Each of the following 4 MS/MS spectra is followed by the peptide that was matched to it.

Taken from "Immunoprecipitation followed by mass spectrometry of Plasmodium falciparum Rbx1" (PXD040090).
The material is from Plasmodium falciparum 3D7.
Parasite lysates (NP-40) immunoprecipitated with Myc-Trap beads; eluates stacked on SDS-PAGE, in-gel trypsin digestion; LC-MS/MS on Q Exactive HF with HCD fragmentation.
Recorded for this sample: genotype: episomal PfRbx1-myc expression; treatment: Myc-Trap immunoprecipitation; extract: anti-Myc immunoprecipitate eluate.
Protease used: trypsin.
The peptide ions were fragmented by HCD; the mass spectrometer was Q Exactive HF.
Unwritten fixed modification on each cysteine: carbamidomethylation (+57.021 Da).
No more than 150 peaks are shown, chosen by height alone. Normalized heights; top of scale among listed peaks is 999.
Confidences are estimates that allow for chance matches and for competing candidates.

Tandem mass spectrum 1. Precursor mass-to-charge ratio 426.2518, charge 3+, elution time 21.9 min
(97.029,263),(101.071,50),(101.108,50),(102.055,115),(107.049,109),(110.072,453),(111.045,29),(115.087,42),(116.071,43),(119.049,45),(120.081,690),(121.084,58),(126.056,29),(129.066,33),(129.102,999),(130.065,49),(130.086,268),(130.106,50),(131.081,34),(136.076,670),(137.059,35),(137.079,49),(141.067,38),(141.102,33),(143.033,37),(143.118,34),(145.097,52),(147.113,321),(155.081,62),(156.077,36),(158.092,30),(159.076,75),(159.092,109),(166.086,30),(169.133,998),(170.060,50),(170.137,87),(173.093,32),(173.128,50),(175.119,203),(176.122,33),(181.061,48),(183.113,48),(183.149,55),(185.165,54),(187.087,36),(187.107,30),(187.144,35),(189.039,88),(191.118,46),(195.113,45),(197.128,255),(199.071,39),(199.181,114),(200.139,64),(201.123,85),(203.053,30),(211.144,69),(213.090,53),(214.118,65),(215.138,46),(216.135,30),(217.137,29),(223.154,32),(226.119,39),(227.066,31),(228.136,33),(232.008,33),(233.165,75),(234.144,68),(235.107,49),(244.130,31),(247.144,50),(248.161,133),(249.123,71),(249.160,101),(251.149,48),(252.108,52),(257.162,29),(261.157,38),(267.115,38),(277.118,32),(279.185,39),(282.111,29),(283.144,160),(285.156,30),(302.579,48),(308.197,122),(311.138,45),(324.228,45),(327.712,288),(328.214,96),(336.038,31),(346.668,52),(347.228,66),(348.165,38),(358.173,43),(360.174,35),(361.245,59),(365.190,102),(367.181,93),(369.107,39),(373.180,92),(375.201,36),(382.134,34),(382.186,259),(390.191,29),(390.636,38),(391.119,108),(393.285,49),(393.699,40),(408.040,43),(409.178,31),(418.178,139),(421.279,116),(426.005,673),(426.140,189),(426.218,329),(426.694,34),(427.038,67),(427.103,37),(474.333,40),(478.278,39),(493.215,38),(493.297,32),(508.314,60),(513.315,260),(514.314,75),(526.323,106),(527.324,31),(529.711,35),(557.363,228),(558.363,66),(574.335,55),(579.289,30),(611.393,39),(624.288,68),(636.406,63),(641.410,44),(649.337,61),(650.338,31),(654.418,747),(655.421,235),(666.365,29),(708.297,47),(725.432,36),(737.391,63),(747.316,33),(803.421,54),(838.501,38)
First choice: KYFLNHILTK, very high, 99%
Modifications: none
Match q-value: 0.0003
Peaks accounted for:
129.102	y1-H2O
120.081	immonium F
136.076	immonium Y
110.072	immonium H
147.113	y1
130.086	y1-NH3
248.161	y2
649.337	b5-NH3
361.245	y3
121.084	immonium F isotope
803.421	b6
130.106	y1-H2O isotope
101.108	a1
137.079	immonium Y isotope
116.071	y2-NH3²⁺
393.699	b6-NH3²⁺
474.333	y4
611.393	y5
478.278	int(LNHI)
375.201	int(FLN)
725.432	y6
493.297	y8²⁺
650.338	b5-NH3 isotope
666.365	b5

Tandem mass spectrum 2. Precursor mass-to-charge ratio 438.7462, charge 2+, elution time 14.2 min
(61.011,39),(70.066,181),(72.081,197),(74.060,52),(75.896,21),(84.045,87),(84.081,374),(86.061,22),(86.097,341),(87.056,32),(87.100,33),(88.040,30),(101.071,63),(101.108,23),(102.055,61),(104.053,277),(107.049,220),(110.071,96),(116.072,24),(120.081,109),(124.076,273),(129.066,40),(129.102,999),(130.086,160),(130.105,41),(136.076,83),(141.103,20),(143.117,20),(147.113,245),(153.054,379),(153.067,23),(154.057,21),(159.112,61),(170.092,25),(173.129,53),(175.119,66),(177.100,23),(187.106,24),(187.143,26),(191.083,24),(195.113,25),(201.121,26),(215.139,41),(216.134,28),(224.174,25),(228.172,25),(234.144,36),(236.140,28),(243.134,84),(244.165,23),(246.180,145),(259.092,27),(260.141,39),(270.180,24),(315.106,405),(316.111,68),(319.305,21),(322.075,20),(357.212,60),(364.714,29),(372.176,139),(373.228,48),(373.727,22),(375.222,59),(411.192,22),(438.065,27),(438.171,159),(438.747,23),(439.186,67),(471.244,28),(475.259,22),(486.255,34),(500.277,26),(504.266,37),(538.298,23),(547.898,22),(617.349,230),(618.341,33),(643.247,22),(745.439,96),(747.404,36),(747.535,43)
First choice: MKLEEVK, very high, 99%
Modifications: none
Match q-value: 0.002
Peaks accounted for:
129.102	y1-H2O
84.081	immonium K-NH3
86.097	immonium L/I
104.053	immonium M
147.113	y1
617.349	y5
72.081	immonium V
130.086	y1-NH3
246.180	y2
372.176	int(LEE)
745.439	y6
84.045	immonium E-H2O
102.055	immonium E
357.212	y3-H2O
375.222	y3
373.228	b3
130.105	y1-H2O isotope
260.141	b2
504.266	y4
486.255	y4-H2O
87.100	immonium L/I isotope
364.714	y6-NH3²⁺
471.244	int(LEEV)
101.108	immonium K
438.747	p²⁺

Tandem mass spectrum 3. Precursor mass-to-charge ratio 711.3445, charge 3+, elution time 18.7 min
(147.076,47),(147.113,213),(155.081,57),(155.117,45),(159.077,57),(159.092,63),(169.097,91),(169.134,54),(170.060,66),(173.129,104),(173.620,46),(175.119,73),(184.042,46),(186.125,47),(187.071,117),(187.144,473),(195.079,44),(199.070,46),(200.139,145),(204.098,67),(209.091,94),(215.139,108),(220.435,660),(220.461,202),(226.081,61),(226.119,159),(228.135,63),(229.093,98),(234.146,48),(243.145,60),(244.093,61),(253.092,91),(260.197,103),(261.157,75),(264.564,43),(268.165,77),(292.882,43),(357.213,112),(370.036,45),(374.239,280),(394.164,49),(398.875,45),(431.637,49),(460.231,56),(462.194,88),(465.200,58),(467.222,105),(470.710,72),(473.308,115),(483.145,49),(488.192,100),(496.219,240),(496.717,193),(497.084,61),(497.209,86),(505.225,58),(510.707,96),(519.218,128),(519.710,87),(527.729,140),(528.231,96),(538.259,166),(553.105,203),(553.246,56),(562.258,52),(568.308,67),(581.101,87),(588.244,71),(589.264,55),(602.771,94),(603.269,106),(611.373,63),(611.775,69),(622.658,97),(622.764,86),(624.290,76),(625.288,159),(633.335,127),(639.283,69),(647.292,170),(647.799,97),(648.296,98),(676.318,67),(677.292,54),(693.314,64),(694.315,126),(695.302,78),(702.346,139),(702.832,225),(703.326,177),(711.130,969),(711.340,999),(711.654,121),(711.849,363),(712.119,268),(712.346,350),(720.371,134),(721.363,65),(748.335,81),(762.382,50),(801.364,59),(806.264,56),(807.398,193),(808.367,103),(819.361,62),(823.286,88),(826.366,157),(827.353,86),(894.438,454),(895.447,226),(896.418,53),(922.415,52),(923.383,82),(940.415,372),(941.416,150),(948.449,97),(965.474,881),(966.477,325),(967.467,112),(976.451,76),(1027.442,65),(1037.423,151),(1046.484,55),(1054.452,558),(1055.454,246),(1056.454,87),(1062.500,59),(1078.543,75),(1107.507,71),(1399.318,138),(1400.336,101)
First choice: TIDHASSNNNIASSSCVNLK, high, 90%
Modifications: only the fixed ones
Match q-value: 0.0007
Peaks accounted for:
711.340	p³⁺
965.474	y9
1054.452	b10
187.144	a2
894.438	y8
940.415	b9
966.477	y9 isotope
374.239	y3
1055.454	b10 isotope
895.447	y8 isotope
147.113	y1
807.398	y7
538.259	b5
625.288	b6
826.366	b8
1037.423	b10-NH3
941.416	b9 isotope
200.139	int(NI-CO)
527.729	b10²⁺
702.346	y13-NH3²⁺
720.371	y6
519.218	b10-NH3²⁺
633.335	y5
694.315	b7-H2O
473.308	y4
357.213	y3-NH3
215.139	b2
467.222	b4
260.197	y2
808.367	b8-H2O
229.093	int(NN)
948.449	y9-NH3
528.231	b10²⁺ isotope
253.092	int(DH)
462.194	b9-NH3²⁺
1056.454	b10 2nd isotope
923.383	b9-NH3
1078.543	y10
470.710	b9²⁺
228.135	int(NI)
159.077	int(AS)
922.415	b9-H2O

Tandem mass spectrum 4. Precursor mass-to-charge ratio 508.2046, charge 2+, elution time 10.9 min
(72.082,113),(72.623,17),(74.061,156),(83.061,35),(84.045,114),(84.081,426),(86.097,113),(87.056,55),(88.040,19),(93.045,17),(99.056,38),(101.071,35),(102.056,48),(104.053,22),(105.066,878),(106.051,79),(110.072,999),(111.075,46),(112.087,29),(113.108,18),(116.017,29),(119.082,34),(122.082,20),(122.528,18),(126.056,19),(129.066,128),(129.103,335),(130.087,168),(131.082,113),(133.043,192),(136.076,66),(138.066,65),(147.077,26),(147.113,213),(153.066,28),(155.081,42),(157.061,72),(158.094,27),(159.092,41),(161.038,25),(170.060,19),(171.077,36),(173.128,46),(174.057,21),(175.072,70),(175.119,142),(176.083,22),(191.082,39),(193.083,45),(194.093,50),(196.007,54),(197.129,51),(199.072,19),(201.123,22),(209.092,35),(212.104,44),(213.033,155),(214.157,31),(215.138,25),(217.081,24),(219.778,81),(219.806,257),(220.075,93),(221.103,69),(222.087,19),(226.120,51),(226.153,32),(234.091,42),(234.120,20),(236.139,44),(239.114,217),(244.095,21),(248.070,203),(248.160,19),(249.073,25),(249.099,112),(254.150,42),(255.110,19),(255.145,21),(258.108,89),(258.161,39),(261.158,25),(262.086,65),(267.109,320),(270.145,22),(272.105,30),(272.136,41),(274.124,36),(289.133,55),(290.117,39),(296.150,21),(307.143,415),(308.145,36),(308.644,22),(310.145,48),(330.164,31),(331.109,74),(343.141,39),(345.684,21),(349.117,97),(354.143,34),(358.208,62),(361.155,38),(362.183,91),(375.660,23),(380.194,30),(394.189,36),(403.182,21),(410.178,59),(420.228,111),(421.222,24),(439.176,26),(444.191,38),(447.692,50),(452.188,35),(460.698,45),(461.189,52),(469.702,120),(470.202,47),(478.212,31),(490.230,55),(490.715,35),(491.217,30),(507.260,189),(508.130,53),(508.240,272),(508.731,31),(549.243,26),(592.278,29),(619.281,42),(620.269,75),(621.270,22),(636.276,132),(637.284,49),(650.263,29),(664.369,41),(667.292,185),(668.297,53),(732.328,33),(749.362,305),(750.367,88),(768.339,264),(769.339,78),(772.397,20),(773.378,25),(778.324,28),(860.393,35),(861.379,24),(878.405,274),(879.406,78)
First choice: SCTCSLCK, very high, 98%
Modifications: only the fixed ones
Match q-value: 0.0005
Peaks accounted for:
84.081	immonium K-NH3
307.143	y2
129.103	y1-H2O
768.339	y6
147.113	y1
248.070	b2
133.043	immonium C(cam)
667.292	y5
130.087	y1-NH3
74.061	immonium T
86.097	immonium L/I
420.228	y3
349.117	b3
220.075	a2
769.339	y6 isotope
331.109	b3-H2O
490.230	y4-NH3
289.133	y2-H2O
668.297	y5 isotope
290.117	y2-NH3
308.145	y2 isotope
650.263	y5-NH3
249.073	b2 isotope